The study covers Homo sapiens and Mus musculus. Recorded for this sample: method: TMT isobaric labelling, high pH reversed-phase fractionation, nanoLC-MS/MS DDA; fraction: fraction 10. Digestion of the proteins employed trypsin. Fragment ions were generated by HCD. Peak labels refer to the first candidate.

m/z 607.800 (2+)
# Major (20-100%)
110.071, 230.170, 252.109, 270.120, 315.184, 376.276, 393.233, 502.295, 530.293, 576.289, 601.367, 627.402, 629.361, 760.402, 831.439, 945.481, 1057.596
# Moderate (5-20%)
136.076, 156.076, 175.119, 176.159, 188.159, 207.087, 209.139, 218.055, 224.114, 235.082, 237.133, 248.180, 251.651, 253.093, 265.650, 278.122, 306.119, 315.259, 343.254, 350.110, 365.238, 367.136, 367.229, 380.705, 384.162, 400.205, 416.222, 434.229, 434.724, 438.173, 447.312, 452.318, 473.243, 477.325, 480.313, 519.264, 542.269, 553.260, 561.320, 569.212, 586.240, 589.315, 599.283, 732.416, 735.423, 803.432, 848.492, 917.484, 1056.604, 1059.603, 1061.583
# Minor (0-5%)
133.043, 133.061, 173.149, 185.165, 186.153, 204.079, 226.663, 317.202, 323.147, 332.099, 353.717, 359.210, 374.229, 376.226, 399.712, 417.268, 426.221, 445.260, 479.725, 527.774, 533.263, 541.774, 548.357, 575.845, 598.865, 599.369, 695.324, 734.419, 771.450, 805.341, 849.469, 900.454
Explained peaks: 133.061 (y1); 270.120 (y2); 384.162 (y3); 586.240 (y5); 393.233 (b1); 530.293 (b2); 629.361 (b3); 760.402 (b4); 380.705 (b4 2+); 831.439 (b5); 416.222 (b5 2+); 945.481 (b6); 473.243 (b6 2+); 541.774 (b7 2+); 252.109 (y2-H2O); 253.093 (y2-NH3); 367.136 (y3-NH3); 438.173 (y4-NH3); 569.212 (y5-NH3); 805.341 (y7-NH3); 533.263 (b7-NH3 2+); 365.238 (a1); 502.295 (a2); 601.367 (a3); 917.484 (a6); 599.283 (p-NH3 2+); 209.139 (int(HV-CO)); 237.133 (int(HV)); 323.147 (int(ANH)); 110.071 (Imm-H); 136.076 (Imm-Y); 230.170 (cleaved tag)
Candidate: (tmt)-YHVMANHN, 0.99
Chemical formula: C50[13C]4H80N15[15N]O14S
Cleavages seen: 7 of 7
Observed mass: 1213.585 Da
Peptide ends: one end was not made by the enzyme
Residues the ladder does not order: none